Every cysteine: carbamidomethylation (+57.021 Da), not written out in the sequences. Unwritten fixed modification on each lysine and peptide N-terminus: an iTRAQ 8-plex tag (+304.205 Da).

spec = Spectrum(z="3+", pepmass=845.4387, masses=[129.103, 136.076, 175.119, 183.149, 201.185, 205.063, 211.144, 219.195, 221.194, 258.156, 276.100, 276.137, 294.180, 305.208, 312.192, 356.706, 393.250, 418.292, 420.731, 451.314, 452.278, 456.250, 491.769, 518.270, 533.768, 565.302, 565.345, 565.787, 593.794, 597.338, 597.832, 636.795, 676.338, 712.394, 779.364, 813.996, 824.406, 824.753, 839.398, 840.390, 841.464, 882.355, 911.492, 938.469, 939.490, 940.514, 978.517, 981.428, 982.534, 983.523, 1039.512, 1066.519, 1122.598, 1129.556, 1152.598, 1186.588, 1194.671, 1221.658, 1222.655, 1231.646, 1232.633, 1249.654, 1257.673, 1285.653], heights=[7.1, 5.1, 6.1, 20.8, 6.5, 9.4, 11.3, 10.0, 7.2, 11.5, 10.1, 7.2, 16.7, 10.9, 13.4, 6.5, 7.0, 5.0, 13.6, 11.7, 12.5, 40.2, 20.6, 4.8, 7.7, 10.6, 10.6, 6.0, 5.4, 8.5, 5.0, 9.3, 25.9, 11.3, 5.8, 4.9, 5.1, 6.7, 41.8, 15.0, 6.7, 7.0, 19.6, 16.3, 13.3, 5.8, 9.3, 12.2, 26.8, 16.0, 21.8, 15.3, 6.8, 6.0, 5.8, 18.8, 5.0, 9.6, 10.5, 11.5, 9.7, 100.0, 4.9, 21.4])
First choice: FLM[Oxidation]QAAM[Oxidation]GVPLTVYGTGGQTR
Posterior probability: 0.99
Close rivals: none in contention
Modifications: oxidation on M3 and oxidation on M7; Bonds covered: 14 of 20; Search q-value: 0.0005; Measured neutral mass: 2533.294 Da; Order not shown by the fragments: L2-M3, Q4-A5, G15-T16, G17-T20
Assigned peaks:
y12+: 1249.654
y8+: 839.398
b6+: 982.534
y7+: 676.338
y10+: 1039.512
b9+: 1285.653
PL-CO internal: 183.149
b5+: 911.492
b8+: 1186.588
PLT-H2O internal: 294.180
y9+: 938.469
PLT internal: 312.192
b1+: 452.278
y2-H2O+: 258.156
y12-H2O+: 1231.646
b3+: 712.394
PL internal: 211.144
b9-CH4SO+ M+1: 1222.655
M[Oxidation]Q internal: 276.100
y12-NH3+: 1232.633
b9-CH4SO+: 1221.658
M[Oxidation]G internal: 205.063
y1+: 175.119
b7+: 1129.556
y11+: 1152.598
imm. Y: 136.076
y5+: 518.270

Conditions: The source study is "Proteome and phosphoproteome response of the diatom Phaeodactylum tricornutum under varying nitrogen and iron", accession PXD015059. The material is from Phaeodactylum tricornutum. Conditions of this sample: material: cells. The peptides come from proteins digested with trypsin. Source instrument: LTQ Orbitrap Velos.